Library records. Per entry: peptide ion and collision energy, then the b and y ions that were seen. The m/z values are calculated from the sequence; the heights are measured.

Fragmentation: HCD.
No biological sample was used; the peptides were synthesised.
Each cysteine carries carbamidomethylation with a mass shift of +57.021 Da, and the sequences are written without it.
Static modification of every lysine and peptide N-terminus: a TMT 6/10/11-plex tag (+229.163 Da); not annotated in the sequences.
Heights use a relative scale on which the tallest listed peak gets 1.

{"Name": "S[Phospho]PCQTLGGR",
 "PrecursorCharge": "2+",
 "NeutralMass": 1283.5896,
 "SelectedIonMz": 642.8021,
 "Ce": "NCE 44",
 "mz_values": [175.12, 232.14, 289.16, 397.17, 402.25, 503.29, 631.35, 782.31, 791.38, 888.44],
 "intensity_values": [1.00, 0.09, 0.34, 0.40, 0.29, 0.25, 0.23, 0.06, 0.25, 0.71],
 "ion": ["y1", "y2", "y3", "b1", "y4", "y5", "y6", "b4", "y7", "y8"]}

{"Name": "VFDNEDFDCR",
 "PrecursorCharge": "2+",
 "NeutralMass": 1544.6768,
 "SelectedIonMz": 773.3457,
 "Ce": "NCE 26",
 "mz_values": [175.12, 329.24, 335.15, 476.31, 591.33, 597.24, 705.38, 712.27, 834.42, 949.45, 955.36, 1070.38, 1096.51, 1211.54, 1217.45, 1371.57],
 "intensity_values": [0.09, 0.20, 1.00, 0.07, 0.30, 0.31, 0.05, 0.07, 0.07, 0.37, 0.23, 0.03, 0.07, 0.58, 0.15, 0.04],
 "ion": ["y1", "b1", "y2", "b2", "b3", "y4", "b4", "y5", "b5", "b6", "y7", "y8", "b7", "b8", "y9", "b9"]}

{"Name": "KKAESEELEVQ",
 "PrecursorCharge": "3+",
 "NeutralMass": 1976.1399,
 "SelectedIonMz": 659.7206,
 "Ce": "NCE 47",
 "mz_values": [147.08, 246.14, 294.22, 472.85, 508.37, 572.89, 587.43, 616.40, 680.92, 745.45, 801.99, 866.51],
 "intensity_values": [1.00, 0.18, 0.02, 0.06, 0.05, 0.18, 0.10, 0.13, 0.45, 0.39, 0.03, 0.01],
 "ion": ["y1", "y2", "b1^2", "b2^2", "b3^2", "b4^2", "b1", "b5^2", "b6^2", "b7^2", "b8^2", "b9^2"]}

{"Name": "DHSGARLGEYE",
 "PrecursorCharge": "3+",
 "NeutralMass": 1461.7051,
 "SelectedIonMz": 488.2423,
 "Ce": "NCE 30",
 "mz_values": [148.06, 241.63, 285.15, 311.12, 313.66, 345.20, 427.23, 483.77, 512.28, 569.29, 576.80, 658.33, 837.41, 894.43, 981.46],
 "intensity_values": [0.37, 0.13, 0.06, 0.12, 0.02, 0.10, 0.05, 0.01, 0.06, 0.02, 1.00, 0.24, 0.01, 0.04, 0.02],
 "ion": ["y1", "b2^2", "b3^2", "y2", "b4^2", "b1", "b6^2", "b7^2", "b8^2", "b3", "b9^2", "b10^2", "y7", "y8", "y9"]}

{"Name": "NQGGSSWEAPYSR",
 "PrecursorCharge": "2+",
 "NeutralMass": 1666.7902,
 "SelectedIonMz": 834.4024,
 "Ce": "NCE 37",
 "mz_values": [175.12, 262.15, 344.21, 425.21, 472.27, 522.27, 529.29, 586.31, 593.30, 673.35, 722.35, 760.38, 908.43, 946.46, 995.46, 1075.50, 1082.49, 1139.51, 1146.54, 1196.53, 1324.59, 1406.65, 1493.69],
 "intensity_values": [0.70, 0.10, 0.56, 0.04, 0.31, 0.48, 0.14, 0.13, 1.00, 0.24, 0.11, 0.46, 0.08, 0.41, 0.11, 0.81, 0.07, 0.08, 0.39, 0.34, 0.17, 0.04, 0.15],
 "ion": ["y1", "y2", "b1", "y3", "b2", "y4", "b3", "b4", "y5", "b5", "y6", "b6", "y7", "b7", "y8", "b8", "y9", "y10", "b9", "y11", "y12", "b11", "b12"]}

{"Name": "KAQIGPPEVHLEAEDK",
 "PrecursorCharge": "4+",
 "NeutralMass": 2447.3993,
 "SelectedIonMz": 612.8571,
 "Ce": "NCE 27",
 "mz_values": [376.28, 491.30, 505.97, 535.79, 543.67, 585.32, 586.68, 610.36, 620.35, 640.39, 653.38, 689.93, 691.38, 691.72, 758.46, 820.42, 933.51],
 "intensity_values": [0.15, 0.23, 0.92, 0.15, 0.46, 0.46, 0.77, 0.38, 0.23, 1.00, 0.23, 0.77, 0.46, 0.08, 0.15, 0.54, 0.23],
 "ion": ["y1", "y2", "b10^3", "y7^2", "b11^3", "y8^2", "b12^3", "b13^3", "y3", "b8^2", "b14^3", "b9^2", "y4", "b15^3", "b10^2", "y5", "y6"]}

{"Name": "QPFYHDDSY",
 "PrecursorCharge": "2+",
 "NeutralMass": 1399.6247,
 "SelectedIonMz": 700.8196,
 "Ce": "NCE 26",
 "mz_values": [182.08, 269.11, 358.23, 451.74, 455.28, 509.25, 566.77, 602.35, 610.28, 636.23, 765.41, 799.29, 902.47, 1017.50, 1043.41, 1132.53],
 "intensity_values": [0.02, 0.06, 0.24, 0.20, 0.02, 0.53, 1.00, 0.31, 0.67, 0.24, 0.78, 0.10, 0.14, 0.02, 0.17, 0.02],
 "ion": ["y1", "y2", "b1", "b5^2", "b2", "b6^2", "b7^2", "b3", "b8^2", "y5", "b4", "y6", "b5", "b6", "y8", "b7"]}

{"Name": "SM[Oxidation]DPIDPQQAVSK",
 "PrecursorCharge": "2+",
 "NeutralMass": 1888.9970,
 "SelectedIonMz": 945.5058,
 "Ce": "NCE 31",
 "mz_values": [317.20, 376.28, 463.31, 464.24, 562.38, 579.26, 633.41, 656.38, 761.47, 789.40, 904.43, 986.58, 1101.61, 1129.54, 1257.60, 1311.75, 1328.64, 1426.77, 1427.70],
 "intensity_values": [0.05, 0.09, 0.20, 0.03, 0.08, 0.44, 0.08, 0.02, 0.05, 0.05, 0.55, 1.00, 0.11, 0.02, 0.02, 0.41, 0.02, 0.02, 0.03],
 "ion": ["b1", "y1", "y2", "b2", "y3", "b3", "y4", "y10^2", "y5", "b5", "b6", "y7", "y8", "b8", "b9", "y10", "b10", "y11", "b11"]}

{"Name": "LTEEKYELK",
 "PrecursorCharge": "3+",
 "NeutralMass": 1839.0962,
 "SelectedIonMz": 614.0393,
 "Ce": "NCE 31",
 "mz_values": [343.25, 376.28, 444.30, 489.36, 530.33, 569.87, 573.34, 611.86, 618.40, 634.39, 676.38, 698.91, 702.39, 732.92, 749.43, 781.47],
 "intensity_values": [0.33, 0.26, 0.09, 0.31, 0.26, 0.46, 0.26, 0.23, 0.14, 0.48, 0.64, 0.21, 0.23, 0.27, 1.00, 0.21],
 "ion": ["b1", "y1", "b2", "y2", "b5^2", "y5^2", "b3", "b6^2", "y3", "y6^2", "b7^2", "y7^2", "b4", "b8^2", "y8^2", "y4"]}

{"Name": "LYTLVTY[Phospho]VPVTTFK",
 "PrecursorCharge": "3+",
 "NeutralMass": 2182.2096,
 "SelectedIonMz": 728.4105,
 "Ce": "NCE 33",
 "mz_values": [376.28, 461.28, 523.34, 607.37, 624.39, 720.45, 725.44, 819.52, 920.57, 921.56, 1163.60, 1262.66],
 "intensity_values": [0.65, 0.22, 0.37, 0.16, 0.30, 0.26, 0.71, 0.67, 0.16, 1.00, 0.21, 0.30],
 "ion": ["y1", "y6^2", "y2", "b3", "y3", "b4", "y4", "b5", "b6", "y6", "b7", "b8"]}

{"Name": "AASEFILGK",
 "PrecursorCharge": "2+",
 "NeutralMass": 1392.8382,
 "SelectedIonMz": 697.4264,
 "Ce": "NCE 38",
 "mz_values": [301.21, 372.24, 376.28, 433.30, 459.28, 546.38, 588.32, 659.47, 735.39, 806.53, 848.47, 935.58, 961.56, 1018.58, 1022.61, 1093.65],
 "intensity_values": [0.66, 0.43, 0.41, 0.93, 0.26, 0.83, 0.79, 0.35, 1.00, 0.30, 0.75, 0.12, 0.34, 0.11, 0.21, 0.20],
 "ion": ["b1", "b2", "y1", "y2", "b3", "y3", "b4", "y4", "b5", "y5", "b6", "y6", "b7", "b8", "y7", "y8"]}

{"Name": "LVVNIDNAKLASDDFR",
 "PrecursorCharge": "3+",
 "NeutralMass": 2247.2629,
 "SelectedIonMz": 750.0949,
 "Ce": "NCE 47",
 "mz_values": [175.12, 322.19, 343.25, 437.21, 442.32, 541.39, 639.27, 655.43, 683.37, 710.31, 713.45, 768.52, 823.39, 883.55, 997.59],
 "intensity_values": [0.26, 1.00, 0.45, 0.10, 0.27, 0.10, 0.01, 0.11, 0.01, 0.02, 0.01, 0.01, 0.02, 0.03, 0.01],
 "ion": ["y1", "y2", "b1", "y3", "b2", "b3", "y5", "b4", "y10^2", "y6", "b9^2", "b5", "y7", "b6", "b7"]}

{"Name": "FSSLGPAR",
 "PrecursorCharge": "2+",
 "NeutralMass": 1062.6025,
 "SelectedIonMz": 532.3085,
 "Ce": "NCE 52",
 "mz_values": [175.12, 246.16, 343.21, 377.24, 400.23, 464.27, 513.31, 551.30, 600.35, 664.39, 687.38, 721.41],
 "intensity_values": [1.00, 0.03, 0.09, 0.37, 0.18, 0.43, 0.08, 0.71, 0.06, 0.17, 0.08, 0.25],
 "ion": ["y1", "y2", "y3", "b1", "y4", "b2", "y5", "b3", "y6", "b4", "y7", "b5"]}

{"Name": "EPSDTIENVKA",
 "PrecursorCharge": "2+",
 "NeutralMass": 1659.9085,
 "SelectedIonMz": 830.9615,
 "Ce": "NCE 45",
 "mz_values": [359.21, 447.31, 456.27, 543.30, 546.38, 658.32, 660.42, 759.37, 789.47, 872.46, 902.55, 1001.50, 1115.54, 1302.71],
 "intensity_values": [1.00, 0.39, 0.10, 0.05, 0.16, 0.61, 0.16, 0.22, 0.10, 0.06, 0.04, 0.09, 0.09, 0.03],
 "ion": ["b1", "y2", "b2", "b3", "y3", "b4", "y4", "b5", "y5", "b6", "y6", "b7", "b8", "y10"]}